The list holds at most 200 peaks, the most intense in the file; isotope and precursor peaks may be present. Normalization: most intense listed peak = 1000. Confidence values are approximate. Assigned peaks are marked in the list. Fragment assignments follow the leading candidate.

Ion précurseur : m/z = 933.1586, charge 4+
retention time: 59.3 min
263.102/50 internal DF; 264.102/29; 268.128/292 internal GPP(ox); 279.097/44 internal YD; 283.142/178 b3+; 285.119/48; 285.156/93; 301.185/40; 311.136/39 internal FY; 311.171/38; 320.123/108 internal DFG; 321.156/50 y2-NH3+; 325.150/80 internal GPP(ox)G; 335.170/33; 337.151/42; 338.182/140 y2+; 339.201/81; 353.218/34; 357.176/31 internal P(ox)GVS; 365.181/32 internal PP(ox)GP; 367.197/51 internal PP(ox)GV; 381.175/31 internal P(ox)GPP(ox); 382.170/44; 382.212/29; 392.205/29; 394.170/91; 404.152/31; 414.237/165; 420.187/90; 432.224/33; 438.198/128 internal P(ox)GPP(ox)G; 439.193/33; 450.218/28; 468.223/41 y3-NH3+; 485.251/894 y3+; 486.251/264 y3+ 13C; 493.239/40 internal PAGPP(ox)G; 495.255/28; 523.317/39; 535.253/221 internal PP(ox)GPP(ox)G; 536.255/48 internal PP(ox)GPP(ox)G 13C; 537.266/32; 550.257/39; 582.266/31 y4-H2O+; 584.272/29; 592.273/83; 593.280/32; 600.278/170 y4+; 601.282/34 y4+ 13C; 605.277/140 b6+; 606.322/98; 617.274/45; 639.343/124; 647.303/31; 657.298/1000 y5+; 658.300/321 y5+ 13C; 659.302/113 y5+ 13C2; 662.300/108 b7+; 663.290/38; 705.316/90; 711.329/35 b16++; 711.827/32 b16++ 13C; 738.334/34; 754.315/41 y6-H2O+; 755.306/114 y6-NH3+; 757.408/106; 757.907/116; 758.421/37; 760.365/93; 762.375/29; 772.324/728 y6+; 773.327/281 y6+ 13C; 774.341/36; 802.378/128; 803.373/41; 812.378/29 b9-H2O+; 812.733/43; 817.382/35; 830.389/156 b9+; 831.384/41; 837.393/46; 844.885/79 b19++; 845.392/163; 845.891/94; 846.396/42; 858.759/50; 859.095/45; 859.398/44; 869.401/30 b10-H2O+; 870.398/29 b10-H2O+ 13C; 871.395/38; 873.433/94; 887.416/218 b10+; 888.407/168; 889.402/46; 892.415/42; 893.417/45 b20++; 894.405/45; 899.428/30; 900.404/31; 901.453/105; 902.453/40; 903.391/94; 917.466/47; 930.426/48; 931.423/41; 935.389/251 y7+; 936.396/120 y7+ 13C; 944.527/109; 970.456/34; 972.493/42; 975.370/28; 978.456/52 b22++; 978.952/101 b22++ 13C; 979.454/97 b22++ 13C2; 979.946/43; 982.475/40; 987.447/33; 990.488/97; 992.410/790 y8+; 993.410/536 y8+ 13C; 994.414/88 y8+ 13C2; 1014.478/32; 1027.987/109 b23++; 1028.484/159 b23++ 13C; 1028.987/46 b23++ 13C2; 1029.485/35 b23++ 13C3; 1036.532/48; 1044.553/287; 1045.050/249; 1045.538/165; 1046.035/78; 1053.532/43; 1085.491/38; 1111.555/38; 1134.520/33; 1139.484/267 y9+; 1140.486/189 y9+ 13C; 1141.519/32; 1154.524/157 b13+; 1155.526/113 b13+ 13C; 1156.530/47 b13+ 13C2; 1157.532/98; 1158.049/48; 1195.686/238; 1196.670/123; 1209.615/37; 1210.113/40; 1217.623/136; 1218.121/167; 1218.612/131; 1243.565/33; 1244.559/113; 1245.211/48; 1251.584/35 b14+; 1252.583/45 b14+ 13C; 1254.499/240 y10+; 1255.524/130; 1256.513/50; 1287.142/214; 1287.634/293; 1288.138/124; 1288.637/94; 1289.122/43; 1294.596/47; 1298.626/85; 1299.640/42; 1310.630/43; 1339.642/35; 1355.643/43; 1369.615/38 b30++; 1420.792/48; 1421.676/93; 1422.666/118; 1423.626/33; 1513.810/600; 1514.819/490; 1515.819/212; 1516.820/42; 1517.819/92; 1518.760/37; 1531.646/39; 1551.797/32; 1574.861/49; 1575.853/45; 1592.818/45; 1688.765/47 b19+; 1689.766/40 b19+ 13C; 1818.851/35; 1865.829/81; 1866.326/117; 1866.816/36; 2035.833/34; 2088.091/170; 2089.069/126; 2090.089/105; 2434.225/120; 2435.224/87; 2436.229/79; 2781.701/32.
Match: GPQGHQGPAGPP(ox)GPP(ox)GP(ox)PGPP(ox)GVSGGGYDFGYDGDFYR
Match confidence: 0.30
Also possible: GPQGHQGPAGP(ox)PGPP(ox)GPP(ox)GPP(ox)GVSGGGYDFGYDGDFYR, 0.30
Too few site-determining ions to place the modification firmly.

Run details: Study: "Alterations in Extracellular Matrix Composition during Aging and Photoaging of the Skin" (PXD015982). Organism: Homo sapiens. Cleavage enzyme: trypsin. Fragmentation was carried out by HCD, with LTQ Orbitrap Velos as the instrument.